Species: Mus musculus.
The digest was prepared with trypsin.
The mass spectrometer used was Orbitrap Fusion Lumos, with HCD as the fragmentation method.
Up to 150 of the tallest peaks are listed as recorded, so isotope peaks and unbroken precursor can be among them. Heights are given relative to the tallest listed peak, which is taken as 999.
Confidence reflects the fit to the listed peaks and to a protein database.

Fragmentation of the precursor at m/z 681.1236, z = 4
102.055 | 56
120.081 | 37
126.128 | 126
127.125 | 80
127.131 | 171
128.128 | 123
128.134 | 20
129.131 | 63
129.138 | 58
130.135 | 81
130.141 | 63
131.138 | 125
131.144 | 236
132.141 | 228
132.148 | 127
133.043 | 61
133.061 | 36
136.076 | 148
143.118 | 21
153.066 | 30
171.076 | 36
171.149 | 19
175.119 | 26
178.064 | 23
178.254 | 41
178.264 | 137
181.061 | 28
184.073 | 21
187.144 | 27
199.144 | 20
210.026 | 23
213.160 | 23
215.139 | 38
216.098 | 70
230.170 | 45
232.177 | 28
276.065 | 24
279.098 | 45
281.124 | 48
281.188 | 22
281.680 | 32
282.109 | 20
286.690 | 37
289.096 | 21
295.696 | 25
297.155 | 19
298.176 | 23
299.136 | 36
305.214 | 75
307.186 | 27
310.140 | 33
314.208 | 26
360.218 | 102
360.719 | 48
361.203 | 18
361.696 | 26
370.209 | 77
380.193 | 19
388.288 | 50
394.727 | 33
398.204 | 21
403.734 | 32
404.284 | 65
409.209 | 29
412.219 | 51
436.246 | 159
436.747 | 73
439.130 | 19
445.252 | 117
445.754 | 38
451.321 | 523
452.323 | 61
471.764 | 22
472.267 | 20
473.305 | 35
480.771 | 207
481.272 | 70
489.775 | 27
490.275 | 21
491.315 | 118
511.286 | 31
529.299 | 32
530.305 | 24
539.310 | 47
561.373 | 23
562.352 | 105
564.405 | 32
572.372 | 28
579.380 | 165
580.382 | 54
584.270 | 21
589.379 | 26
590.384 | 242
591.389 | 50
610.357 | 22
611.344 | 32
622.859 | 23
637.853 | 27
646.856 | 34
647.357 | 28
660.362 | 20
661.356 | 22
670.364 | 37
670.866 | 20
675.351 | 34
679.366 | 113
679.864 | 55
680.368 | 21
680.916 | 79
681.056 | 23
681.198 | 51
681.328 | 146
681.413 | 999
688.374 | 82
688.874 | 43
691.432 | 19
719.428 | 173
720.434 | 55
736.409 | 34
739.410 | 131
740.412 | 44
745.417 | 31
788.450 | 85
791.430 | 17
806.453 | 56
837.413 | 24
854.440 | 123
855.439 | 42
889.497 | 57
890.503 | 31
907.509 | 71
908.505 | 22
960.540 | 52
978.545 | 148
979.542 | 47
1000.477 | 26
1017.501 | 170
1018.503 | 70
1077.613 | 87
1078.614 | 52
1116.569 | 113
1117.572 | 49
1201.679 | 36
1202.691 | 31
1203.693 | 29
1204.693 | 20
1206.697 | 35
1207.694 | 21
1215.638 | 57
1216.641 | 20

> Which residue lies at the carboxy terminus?
K, that is, lysine.

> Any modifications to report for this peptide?
Yes, it is modified: a TMTpro tag on the N-terminus, carbamidomethylation on C17 and a TMTpro tag on K19.

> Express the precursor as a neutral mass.
2720.465 Da, found by subtracting 1.00728 from the m/z and multiplying the difference by 4.

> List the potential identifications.
- (+304.21)-VSVESTAVNTTLVVYDC(+57.02)QK(+304.21) [near certain]

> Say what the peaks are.
- y1, 451.321
- y2, 579.380
- y3, 739.410
- y3^2+, 370.209
- y4, 854.440
- y5, 1017.501
- y6, 1116.569
- y7, 1215.638
- b1, 404.284
- b2, 491.315
- b3, 590.384
- b4, 719.428
- b5, 806.453
- b6, 907.509
- b7, 978.545
- b8, 1077.613
- y2-H2O, 561.373
- y2-NH3, 562.352
- y2-NH3^2+, 281.680
- y3-NH3^2+, 361.696
- y4-NH3, 837.413
- y5-NH3, 1000.477
- b2-H2O, 473.305
- b3-H2O, 572.372
- b5-H2O, 788.450
- b6-H2O, 889.497
- b7-H2O, 960.540
- a4, 691.432
- int. VV-CO, 171.149
- int. TL-CO, 187.144
- int. VV, 199.144
- int. LV, 213.160
- int. TL, 215.139
- int. NT, 216.098
- int. DC(+57.02), 276.065
- int. YD, 279.098
- int. C(+57.02)Q, 289.096
- int. TLV, 314.208
- int. YDC(+57.02), 439.130
- immonium E, 102.055
- immonium C(cam), 133.043
- immonium Y, 136.076
- tag ion, 305.214
- reporter ion, 126.128
- reporter ion, 127.125
- reporter ion, 127.131
- reporter ion, 128.128
- reporter ion, 128.134
- reporter ion, 129.131
- reporter ion, 129.138
- reporter ion, 130.135
- reporter ion, 130.141
- reporter ion, 131.138
- reporter ion, 131.144
- reporter ion, 132.141
- reporter ion, 132.148
- y1 isotope, 452.323
- y2 isotope, 580.382
- b3 isotope, 591.389
- b4 isotope, 720.434
- y3 isotope, 740.412
- y4 isotope, 855.439
- b6-H2O isotope, 890.503
- b6 isotope, 908.505
- b7 isotope, 979.542
- y5 isotope, 1018.503
- b8 isotope, 1078.614
- y6 isotope, 1117.572
- y7 isotope, 1216.641

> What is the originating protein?
Titin (Ttn, A2ASS6), residues 21818 to 21836.

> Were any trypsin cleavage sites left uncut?
There are none.

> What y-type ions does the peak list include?
y1, y2, y3, y4, y5, y6 and y7.

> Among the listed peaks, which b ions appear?
b1, b2, b3, b4, b5, b6, b7 and b8.